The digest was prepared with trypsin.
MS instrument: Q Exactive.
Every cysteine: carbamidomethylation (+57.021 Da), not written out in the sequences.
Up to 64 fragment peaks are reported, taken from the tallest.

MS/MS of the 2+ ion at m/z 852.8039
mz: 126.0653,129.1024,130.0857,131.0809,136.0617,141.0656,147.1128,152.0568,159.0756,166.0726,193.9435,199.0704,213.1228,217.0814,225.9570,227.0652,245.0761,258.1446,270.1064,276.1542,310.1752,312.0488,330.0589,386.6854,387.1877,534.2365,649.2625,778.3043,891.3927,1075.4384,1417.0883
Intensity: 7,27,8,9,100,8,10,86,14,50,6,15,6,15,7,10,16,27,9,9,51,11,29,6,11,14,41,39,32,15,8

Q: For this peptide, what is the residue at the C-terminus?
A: The residue is lysine (K).

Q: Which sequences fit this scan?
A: ASEDES[Phospho]DLEDEEEK
Estimated confidence: 98%

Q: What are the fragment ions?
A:
129.1024 → y(1)-H2O+
130.0857 → y(1)-NH3+
131.0809 → a(2)+
141.0656 → b(2)-H2O+
147.1128 → y(1)+
159.0756 → b(2)+
258.1446 → y(2)-H2O+
270.1064 → b(3)-H2O+
276.1542 → y(2)+
387.1877 → y(3)-H2O+
534.2365 → y(4)+
649.2625 → y(5)+
778.3043 → y(6)+
891.3927 → y(7)+
1075.4384 → y(9)-H3PO4+

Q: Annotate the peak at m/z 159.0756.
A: The peak at m/z 159.0756 is assigned to b(2)+, which represents the first 2 residues (AS), charge 1+.

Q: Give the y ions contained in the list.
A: y1, y2, y4, y5, y6 and y7.

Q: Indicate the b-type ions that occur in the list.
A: b2.